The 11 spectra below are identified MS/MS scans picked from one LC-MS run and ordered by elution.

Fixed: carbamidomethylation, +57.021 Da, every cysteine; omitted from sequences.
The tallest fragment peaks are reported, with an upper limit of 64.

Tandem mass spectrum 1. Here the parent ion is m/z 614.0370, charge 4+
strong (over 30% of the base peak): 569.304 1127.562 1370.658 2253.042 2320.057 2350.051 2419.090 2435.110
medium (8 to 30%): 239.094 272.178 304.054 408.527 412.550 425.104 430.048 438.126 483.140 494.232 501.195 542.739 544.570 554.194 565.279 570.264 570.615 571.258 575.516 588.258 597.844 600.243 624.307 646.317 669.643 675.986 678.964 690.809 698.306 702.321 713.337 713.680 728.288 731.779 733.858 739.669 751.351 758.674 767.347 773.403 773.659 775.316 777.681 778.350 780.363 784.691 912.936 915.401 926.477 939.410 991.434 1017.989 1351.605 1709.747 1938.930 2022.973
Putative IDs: {"NSNNSNNPNKQNSNDNKPAEPR": 0.90}
PTMs: none | Bonds covered: 9 of 21 | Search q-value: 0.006
What each peak is: 542.739 b10++; 569.304 y5; 646.317 y17+++; 698.306 b13-H2O++; 713.337 y19+++; 751.351 y20+++; 780.363 y21+++; 926.477 y8; 991.434 b18++; 1127.562 y10

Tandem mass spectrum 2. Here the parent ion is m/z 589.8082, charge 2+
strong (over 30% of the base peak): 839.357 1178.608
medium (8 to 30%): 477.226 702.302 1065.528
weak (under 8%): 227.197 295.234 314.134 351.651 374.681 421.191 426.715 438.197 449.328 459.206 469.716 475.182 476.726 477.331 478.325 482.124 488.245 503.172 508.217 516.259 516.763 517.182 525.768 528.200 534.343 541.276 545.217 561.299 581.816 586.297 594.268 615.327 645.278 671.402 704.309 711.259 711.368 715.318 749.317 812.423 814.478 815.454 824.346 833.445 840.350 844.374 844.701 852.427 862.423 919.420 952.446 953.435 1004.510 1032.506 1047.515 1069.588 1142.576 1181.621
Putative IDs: {"ILLHGHSGCGK": 0.99}
PTMs: only the fixed ones | Bonds covered: 10 of 10 | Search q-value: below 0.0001
What each peak is: 314.134 y6-H2O++; 351.651 y7++; 421.191 y4; 476.726 y9++; 488.245 b9++; 508.217 y5; 516.763 b10++; 534.343 b5; 645.278 y6; 671.402 b6; 702.302 y7; 815.454 b8; 839.357 y8; 952.446 y9; 1004.510 a10; 1032.506 b10; 1047.515 y10-H2O; 1065.528 y10; 1178.608 parent

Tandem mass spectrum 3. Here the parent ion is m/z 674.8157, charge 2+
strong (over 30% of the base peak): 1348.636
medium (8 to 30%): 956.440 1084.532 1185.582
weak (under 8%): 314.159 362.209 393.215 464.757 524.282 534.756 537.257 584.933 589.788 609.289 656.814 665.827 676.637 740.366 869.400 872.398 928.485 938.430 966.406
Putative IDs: {"YTKSESEYVSR": 0.90}
PTMs: none | Bonds covered: 6 of 10 | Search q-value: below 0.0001
What each peak is: 393.215 b3; 524.282 y4; 609.289 b5; 665.827 parent-H2O++; 740.366 y6; 869.400 y7; 938.430 y8-H2O; 956.440 y8; 1084.532 y9; 1185.582 y10; 1348.636 parent

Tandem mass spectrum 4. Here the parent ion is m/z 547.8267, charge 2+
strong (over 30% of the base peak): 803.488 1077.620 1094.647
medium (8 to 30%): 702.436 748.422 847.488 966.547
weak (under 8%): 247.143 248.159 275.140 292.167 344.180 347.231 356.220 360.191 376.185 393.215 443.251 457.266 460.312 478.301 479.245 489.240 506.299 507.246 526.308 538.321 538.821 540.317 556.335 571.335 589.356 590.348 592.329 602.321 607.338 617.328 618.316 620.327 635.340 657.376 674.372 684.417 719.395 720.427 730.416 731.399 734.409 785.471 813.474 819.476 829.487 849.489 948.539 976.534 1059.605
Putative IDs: {"KYTLEIVTK": 0.99}
PTMs: none | Bonds covered: 8 of 8 | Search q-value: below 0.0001
What each peak is: 248.159 y2; 275.140 b2-NH3; 292.167 b2; 344.180 internal-TLE; 347.231 y3; 356.220 internal-LEI; 376.185 b3-NH3; 393.215 b3; 443.251 internal-EIVT; 457.266 internal-TLEI; 460.312 y4; 478.301 a4; 506.299 b4; 507.246 internal-YTLE; 538.821 parent-H2O++; 571.335 y5-H2O; 589.356 y5; 617.328 b5-H2O; 618.316 b5-NH3; 635.340 b5; 684.417 y6-H2O; 702.436 y6; 720.427 a6; 730.416 b6-H2O; 731.399 b6-NH3; 748.422 b6; 785.471 y7-H2O; 803.488 y7; 829.487 b7-H2O; 847.488 b7; 948.539 b8; 966.547 y8; 1094.647 parent

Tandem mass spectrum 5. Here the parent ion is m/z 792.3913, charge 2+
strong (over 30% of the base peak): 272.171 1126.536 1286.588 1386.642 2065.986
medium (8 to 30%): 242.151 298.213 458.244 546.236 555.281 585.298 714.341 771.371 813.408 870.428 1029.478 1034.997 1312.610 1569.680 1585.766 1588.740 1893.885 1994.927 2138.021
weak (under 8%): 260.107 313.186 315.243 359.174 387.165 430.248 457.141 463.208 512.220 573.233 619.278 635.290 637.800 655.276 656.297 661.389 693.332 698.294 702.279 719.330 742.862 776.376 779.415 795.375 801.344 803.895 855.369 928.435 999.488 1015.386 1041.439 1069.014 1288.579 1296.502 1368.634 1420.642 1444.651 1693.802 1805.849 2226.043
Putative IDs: {"VVVCPTDVEPTDPR": 0.99}
PTMs: only the fixed ones | Bonds covered: 10 of 13 | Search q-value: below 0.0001
What each peak is: 260.107 internal-VC; 272.171 y2; 298.213 b3; 359.174 internal-VVC; 430.248 a4; 458.244 b4; 585.298 y5; 693.332 y12++; 714.341 y6; 742.862 y13++; 771.371 b7; 813.408 y7; 870.428 b8; 928.435 y8; 999.488 b9; 1029.478 y9; 1126.536 y10; 1312.610 b12

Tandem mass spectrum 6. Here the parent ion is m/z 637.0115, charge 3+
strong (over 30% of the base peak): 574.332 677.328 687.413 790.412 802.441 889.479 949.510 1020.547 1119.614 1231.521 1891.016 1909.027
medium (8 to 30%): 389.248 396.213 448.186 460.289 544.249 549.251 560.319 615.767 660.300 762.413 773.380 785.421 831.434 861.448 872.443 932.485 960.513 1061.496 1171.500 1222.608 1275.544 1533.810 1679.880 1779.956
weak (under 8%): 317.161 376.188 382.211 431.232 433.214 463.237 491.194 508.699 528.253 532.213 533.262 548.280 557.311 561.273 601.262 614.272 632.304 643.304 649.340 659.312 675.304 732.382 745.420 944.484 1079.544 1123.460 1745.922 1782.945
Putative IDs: {"KTFGNEIVAFDLNANKK": 0.99}
PTMs: none | Bonds covered: 11 of 16 | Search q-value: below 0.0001
What each peak is: 376.188 internal-FDL; 389.248 y3; 448.186 internal-FGNE; 460.289 y4; 548.280 b5; 557.311 y5-NH3; 560.319 y10++; 574.332 y5; 659.312 b6-H2O; 660.300 b6-NH3; 677.328 b6; 687.413 y6; 762.413 a7; 773.380 b7-NH3; 785.421 y7-NH3; 790.412 b7; 802.441 y7; 831.434 y15-H2O++; 872.443 b8-NH3; 889.479 b8; 932.485 y8-NH3; 949.510 y8; 960.513 b9; 1020.547 y9; 1119.614 y10; 1222.608 b11; 1679.880 y15; 1909.027 parent

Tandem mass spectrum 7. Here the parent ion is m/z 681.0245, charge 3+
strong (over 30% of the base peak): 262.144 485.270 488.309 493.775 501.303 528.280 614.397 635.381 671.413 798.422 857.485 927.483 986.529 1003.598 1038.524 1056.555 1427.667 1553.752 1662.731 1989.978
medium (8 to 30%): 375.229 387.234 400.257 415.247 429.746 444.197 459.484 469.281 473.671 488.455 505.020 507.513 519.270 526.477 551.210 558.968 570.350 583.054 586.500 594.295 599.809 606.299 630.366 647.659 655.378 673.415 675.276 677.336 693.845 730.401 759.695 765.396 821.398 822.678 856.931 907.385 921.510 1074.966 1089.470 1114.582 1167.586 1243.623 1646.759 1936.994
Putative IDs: {"KVTATLGWEQEYFLIDK": 0.99}
PTMs: none | Bonds covered: 13 of 16 | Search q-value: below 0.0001
What each peak is: 262.144 y2; 375.229 y3; 400.257 b4; 488.309 y4; 493.775 b9++; 501.303 b5; 519.270 y8-H2O++; 528.280 y8++; 614.397 b6; 635.381 y5; 671.413 b7; 821.398 y13++; 856.931 y14++; 857.485 b8; 927.483 y7; 986.529 b9; 1038.524 y8-NH3; 1114.582 b10; 1243.623 b11; 1427.667 y11; 1553.752 b13

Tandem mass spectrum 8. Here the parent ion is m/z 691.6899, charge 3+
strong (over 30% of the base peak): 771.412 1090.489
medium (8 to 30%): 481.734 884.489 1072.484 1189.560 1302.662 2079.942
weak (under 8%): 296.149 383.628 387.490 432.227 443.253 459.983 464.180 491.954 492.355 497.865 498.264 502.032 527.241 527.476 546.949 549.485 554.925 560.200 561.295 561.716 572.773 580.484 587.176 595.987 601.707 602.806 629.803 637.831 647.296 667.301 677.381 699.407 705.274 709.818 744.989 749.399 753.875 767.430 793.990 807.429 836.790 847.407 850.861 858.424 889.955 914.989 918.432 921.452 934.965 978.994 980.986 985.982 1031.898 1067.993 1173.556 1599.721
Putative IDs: {"FFASHGTVDQVIPIEWAR": 0.90}
PTMs: none | Bonds covered: 7 of 17 | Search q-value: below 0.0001
What each peak is: 432.227 y3; 647.296 b6; 771.412 y6; 847.407 b8; 884.489 y7; 889.955 y16++; 1072.484 b10-H2O; 1090.489 b10; 1189.560 b11; 1302.662 b12

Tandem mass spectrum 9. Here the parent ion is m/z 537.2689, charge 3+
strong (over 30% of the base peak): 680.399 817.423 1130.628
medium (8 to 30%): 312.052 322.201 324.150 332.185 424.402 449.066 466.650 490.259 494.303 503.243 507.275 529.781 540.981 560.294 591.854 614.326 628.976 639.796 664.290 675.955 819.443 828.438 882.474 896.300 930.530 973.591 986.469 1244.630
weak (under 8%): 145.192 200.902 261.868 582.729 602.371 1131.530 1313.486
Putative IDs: {"NSYDSLIHWISFK": 0.85, "another sequence or form": 0.15}
PTMs: none | Bonds covered: 4 of 12 | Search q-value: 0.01
What each peak is: 332.185 y5-NH3++; 494.303 y4; 614.326 y10-H2O++; 817.423 y6; 930.530 y7; 1130.628 y9

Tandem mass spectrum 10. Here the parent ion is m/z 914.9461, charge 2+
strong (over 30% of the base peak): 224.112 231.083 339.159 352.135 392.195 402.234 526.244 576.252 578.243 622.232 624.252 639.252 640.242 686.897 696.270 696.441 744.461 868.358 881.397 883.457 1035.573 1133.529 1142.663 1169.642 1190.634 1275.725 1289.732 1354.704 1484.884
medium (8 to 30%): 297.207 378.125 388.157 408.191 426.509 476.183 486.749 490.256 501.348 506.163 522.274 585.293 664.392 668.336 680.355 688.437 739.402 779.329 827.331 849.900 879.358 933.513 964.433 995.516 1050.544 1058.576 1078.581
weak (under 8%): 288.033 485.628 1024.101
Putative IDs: {"GDGM(ox)YVGVTPALFINMK": 0.90}
PTMs: oxidation on M4 | Bonds covered: 5 of 16 | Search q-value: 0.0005
What each peak is: 392.195 y3; 639.252 b6; 696.270 b7; 933.513 y8; 1289.732 y12

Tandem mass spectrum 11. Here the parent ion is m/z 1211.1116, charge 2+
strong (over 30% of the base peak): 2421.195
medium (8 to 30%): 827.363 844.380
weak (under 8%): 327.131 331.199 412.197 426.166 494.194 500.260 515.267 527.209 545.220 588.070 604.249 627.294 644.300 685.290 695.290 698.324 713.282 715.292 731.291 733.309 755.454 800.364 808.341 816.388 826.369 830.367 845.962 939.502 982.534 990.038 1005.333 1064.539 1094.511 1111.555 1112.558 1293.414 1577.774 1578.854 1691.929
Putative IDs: {"EAENTWLPGIFVQDEITFSPK": 0.90}
PTMs: none | Bonds covered: 6 of 20 | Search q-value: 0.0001
What each peak is: 331.199 y3; 426.166 b4-H2O; 515.267 internal-NTWL; 527.209 b5-H2O; 545.220 b5; 713.282 b6-H2O; 731.291 b6; 816.388 a7; 826.369 b7-H2O; 827.363 b7-NH3; 844.380 b7; 845.962 y15++; 1064.539 y9; 1094.511 b10-NH3; 1111.555 b10; 1112.558 b10 isotope; 2421.195 parent

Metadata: The sample was obtained from Flavobacterium johnsoniae. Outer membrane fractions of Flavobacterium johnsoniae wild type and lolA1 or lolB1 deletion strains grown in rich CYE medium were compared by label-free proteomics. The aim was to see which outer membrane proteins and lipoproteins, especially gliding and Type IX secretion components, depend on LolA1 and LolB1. Proteins were proteolysed with trypsin. Instrument: timsTOF Pro.